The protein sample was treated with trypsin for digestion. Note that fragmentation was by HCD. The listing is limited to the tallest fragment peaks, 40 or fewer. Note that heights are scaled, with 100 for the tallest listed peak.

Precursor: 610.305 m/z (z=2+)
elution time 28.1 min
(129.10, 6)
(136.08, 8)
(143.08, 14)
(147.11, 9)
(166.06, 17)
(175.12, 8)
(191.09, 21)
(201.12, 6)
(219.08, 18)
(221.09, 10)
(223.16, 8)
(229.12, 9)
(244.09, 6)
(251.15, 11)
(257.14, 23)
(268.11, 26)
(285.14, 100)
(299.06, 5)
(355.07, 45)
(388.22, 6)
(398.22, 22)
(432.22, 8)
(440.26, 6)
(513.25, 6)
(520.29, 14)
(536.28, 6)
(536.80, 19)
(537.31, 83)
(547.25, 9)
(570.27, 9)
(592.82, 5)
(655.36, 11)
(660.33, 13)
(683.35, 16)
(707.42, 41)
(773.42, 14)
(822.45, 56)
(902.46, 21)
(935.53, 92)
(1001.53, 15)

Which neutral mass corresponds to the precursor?
1218.595 Da; that is (m/z − 1.00728) times 2.

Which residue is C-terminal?
That is arginine (R).

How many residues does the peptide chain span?
It contains 10 residues.

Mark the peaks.
175.12 -> y1 | 191.09 -> a2 | 219.08 -> b2 | 432.22 -> y3 | 547.25 -> y4 | 655.36 -> b6-18 | 660.33 -> y5 | 773.42 -> y6 | 902.46 -> y7 | 1001.53 -> y8

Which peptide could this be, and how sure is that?
SMVELIDQER (confidence 99%)

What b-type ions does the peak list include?
b2.

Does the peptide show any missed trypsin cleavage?
There are none.

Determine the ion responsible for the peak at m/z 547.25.
For m/z 547.25, the assignment is y4: the last 4 residues (DQER), charge 1+.